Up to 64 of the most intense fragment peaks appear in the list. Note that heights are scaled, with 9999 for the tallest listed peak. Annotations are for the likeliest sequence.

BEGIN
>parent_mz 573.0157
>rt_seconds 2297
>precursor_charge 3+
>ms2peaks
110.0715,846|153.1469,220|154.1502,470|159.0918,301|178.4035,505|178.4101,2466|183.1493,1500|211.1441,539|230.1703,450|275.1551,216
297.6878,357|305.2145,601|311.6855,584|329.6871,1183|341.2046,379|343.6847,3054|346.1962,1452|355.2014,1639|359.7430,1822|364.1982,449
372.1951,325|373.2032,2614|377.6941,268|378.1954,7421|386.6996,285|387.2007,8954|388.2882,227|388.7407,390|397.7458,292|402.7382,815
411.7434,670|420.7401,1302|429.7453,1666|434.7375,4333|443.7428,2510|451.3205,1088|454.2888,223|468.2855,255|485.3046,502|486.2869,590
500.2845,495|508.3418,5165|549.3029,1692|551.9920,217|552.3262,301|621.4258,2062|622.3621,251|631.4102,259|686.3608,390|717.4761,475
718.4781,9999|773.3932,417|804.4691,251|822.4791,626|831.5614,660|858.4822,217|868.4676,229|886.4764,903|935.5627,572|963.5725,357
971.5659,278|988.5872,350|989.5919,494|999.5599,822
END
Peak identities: 451.3205 y1 +K[+304.2071], 508.3418 y2 +G, 621.4258 y3 +L, 718.4781 y4 +P, 359.7430 y4(2+), 831.5614 y5 +I, 549.3029 b2 +[+304.2071]-PM[+15.9949], 686.3608 b3 +H, 343.6847 b3(2+), 773.3932 b4 +S, 387.2007 b4(2+), 886.4764 b5 +L, 443.7428 b5(2+), 999.5599 b6 +I, 500.2845 b6(2+), 485.3046 b2-CH4SO, 622.3621 b3-CH4SO, 378.1954 b4-H2O(2+), 822.4791 b5-CH4SO, 868.4676 b5-H2O, 434.7375 b5-H2O(2+), 935.5627 b6-CH4SO, 858.4822 a5, 971.5659 a6, 183.1493 int IP-CO, 211.1441 int IP, 110.0715 imm H, 305.2145 whole tag
Proposed peptide: [+304.2071]-PM[+15.9949]HSLIPLGK[+304.2071]
ID confidence: 98%
Mods: a TMTpro tag on the N-terminus, oxidation on M2 and a TMTpro tag on K10
Error: -0.0 ppm
Bond coverage: 8 of 9
Protein: Lipopolysaccharide-responsive and beige-like anchor protein (LRBA, P50851)
Residues: 1474-1483
Neutral mass: 1716.025 Da

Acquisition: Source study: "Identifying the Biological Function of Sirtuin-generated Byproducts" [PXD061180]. The sample is from Homo sapiens. Sample conditions: strain: HCT116; material: cell lysate; extract: soluble fraction after 48-58 °C heat gradient; multiplexed treatments: water control, O-acetyl-ADP-ribose, ADP-ribose, nicotinamide, NAD, AMP (1 mM each). Protein digestion was performed with trypsin. Measured on Orbitrap Fusion Lumos (HCD).